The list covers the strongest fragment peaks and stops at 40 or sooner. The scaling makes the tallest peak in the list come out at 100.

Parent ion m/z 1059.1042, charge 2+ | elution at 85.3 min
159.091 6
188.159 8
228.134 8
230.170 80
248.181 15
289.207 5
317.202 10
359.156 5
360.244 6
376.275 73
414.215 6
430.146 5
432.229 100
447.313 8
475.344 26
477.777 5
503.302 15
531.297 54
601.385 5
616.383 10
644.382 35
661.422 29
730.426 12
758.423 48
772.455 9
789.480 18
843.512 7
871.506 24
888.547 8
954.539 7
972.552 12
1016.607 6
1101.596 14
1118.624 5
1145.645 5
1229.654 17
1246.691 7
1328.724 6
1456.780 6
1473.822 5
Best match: [TMT6plex]-SDVINLTEQVQWVK[TMT6plex]
Posterior probability: 99%
Elemental formula: C90[13C]8H159N21[15N]2O28 | Calculated monoisotopic mass: 2116.1934 Da | Error: +0.2 ppm | Bonds covered: 13 of 13 | Source protein: Leucyl-cystinyl aminopeptidase (Lnpep, Q8C129) | Protein's organism: Mus musculus | Residues the ladder does not order: none
Peaks accounted for: b2+ 432.229; intact tag 230.170; y1+ 376.275; b3+ 531.297; b5+ 758.423; b4+ 644.382; y3+ 661.422; y2+ 475.344; b6+ 871.506; y4+ 789.480; b9+ 1229.654; a3+ 503.302; b8+ 1101.596; a5+ 730.426; b7+ 972.552; b1+ 317.202; a4+ 616.383; y4-NH3+ 772.455; y5+ 888.547; internal IN 228.134; y8+ 1246.691; a6+ 843.512; b7-H2O+ 954.539; y6+ 1016.607; immonium W 159.091; b10+ 1328.724; b2-H2O+ 414.215; b11+ 1456.780; y10+ 1473.822; a1+ 289.207; internal TEQ 359.156; y7+ 1145.645

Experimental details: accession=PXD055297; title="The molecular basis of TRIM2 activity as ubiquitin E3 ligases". The study covers Homo sapiens and Mus musculus. Conditions of this sample: method: TMT isobaric labelling, high pH reversed-phase fractionation, nanoLC-MS/MS DDA; fraction: fraction 3. The protease here was trypsin. Fragmentation by HCD.